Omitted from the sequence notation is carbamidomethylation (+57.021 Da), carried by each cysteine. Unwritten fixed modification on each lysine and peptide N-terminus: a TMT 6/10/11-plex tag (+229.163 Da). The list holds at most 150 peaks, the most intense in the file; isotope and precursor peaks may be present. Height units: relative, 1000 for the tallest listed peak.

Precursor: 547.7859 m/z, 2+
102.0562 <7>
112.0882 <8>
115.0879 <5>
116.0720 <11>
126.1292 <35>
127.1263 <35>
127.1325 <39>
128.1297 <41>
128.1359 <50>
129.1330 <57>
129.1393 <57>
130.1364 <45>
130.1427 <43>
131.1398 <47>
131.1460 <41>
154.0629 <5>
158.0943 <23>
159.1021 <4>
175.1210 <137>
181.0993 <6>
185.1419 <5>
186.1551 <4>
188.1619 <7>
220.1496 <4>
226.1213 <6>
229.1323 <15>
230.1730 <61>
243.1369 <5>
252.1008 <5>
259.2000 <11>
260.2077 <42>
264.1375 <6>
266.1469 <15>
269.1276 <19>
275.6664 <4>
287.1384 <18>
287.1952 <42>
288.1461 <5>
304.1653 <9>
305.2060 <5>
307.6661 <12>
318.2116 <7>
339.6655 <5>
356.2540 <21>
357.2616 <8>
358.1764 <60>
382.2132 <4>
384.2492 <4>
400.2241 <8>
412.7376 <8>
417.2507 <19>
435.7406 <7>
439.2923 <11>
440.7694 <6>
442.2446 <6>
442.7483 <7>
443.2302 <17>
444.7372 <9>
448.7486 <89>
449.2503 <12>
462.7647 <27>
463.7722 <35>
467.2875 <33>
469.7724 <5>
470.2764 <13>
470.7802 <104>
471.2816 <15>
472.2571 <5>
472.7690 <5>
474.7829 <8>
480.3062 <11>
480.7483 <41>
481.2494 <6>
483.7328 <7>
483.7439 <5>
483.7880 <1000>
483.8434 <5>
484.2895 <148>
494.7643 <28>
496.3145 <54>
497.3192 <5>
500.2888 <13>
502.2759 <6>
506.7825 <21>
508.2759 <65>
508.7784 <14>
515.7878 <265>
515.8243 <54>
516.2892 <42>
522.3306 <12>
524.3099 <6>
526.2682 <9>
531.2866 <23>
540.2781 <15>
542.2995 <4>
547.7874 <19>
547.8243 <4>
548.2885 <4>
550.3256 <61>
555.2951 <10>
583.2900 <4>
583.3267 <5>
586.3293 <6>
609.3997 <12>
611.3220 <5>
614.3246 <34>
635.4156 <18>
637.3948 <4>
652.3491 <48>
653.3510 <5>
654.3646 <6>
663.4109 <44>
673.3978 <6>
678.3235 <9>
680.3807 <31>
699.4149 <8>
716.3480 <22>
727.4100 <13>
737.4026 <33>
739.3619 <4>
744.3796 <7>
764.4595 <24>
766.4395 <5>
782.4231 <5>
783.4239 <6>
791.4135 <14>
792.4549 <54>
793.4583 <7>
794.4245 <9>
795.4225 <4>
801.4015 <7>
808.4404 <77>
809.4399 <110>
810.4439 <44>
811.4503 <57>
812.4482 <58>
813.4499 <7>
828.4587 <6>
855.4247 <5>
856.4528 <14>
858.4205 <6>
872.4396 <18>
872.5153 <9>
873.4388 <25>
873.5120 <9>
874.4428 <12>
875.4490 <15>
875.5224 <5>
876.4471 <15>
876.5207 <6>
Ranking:
- GPM(ox)M(ox)LER | fairly high
Chemical formula: C42[13C]4H80N11[15N]O14S2
Theoretical neutral mass: 1093.5463 Da
Matched intensity: 30%
Backbone bonds with an ion: 6 of 6
Protein: 2-hydroxy-3-oxopropionate reductase (Dhaf_1173, B8G116)
Taxon: Desulfitobacterium hafniense
Order taken from the database: none
Interpreted peaks:
imm E	102.06
imm R-NH3	112.09
reporter ion	126.13
reporter ion	127.13
reporter ion	127.13
reporter ion	128.13
reporter ion	128.14
reporter ion	129.13
reporter ion	129.14
reporter ion	130.14
reporter ion	130.14
reporter ion	131.14
reporter ion	131.15
y1-NH3	158.09
y1	175.12
cleaved tag	230.17
a1	259.20
y2-NH3	287.14
b1	287.20
y2	304.17
a2	356.25
b2	384.25
y3-NH3	400.22
y3	417.25
b3-CH4SO	467.29
y4-CH4SO	500.29
prec-CH4SO(2+)	515.79
prec-CH4SO(2+) 13C	516.29
b3	531.29
prec(2+)	547.79
prec(2+) 13C	548.29
b4-CH4SO	614.32
b4	678.32
b5-CH4SO	727.41
y6-CH4SO	744.38
b5	791.41
b6-CH4SO	856.45

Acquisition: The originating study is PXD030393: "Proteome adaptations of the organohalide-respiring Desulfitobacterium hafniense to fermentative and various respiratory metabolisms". Source organism: Desulfitobacterium hafniense DCB-2. Recorded for this sample: strain: DCB-2; material: cells; extract: OFF-Gel peptide fraction; fraction: 07. The protease here was trypsin. How were the spectra acquired? On Orbitrap Fusion Lumos, using HCD.